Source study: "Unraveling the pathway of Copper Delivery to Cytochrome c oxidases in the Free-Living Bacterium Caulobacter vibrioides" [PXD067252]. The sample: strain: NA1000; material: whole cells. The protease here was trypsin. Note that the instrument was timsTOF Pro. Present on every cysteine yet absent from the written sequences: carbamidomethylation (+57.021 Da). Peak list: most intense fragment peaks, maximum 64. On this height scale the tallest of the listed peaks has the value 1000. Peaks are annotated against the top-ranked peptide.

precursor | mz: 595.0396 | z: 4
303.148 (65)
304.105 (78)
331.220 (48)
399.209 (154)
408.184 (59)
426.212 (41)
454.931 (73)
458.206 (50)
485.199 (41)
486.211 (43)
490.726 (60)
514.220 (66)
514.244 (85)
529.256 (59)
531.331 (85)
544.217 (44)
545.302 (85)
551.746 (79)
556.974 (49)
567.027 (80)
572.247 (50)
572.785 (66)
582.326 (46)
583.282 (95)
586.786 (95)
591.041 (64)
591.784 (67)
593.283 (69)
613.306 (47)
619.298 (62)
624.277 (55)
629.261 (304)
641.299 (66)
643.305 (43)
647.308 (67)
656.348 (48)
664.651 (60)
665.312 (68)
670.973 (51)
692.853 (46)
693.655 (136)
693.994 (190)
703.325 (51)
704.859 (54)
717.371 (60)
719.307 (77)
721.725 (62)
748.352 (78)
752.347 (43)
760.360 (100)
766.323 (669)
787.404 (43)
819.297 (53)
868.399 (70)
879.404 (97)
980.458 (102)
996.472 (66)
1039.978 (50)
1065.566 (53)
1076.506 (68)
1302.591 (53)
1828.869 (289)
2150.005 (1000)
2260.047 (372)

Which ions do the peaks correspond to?
399.209 is y3 +SHR | 514.244 is y4 +D | 629.261 is y5 +D | 766.323 is y6 +H | 879.404 is y7 +L | 980.458 is y8 +T | 490.726 is y8++ | 1828.869 is y15 | 996.472 is y16++ +Y | 664.651 is y16+++ | 1039.978 is y17++ +S | 693.655 is y17+++ | 2150.005 is y18 +A | 1076.506 is y9-NH3 | 2260.047 is y19-H2O | 426.212 is b7-NH3++ | 485.199 is ASYY internal | 693.994 is y17+++ iso1

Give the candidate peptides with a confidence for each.
VQASYYRPGDFLTLHDDSHR (firm)

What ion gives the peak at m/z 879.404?
For m/z 879.404, the assignment is y7: the last 7 residues (LHDDSHR), charge 1+.

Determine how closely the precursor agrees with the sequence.
The error is +1.9 ppm, given a calculated m/z of 595.0385.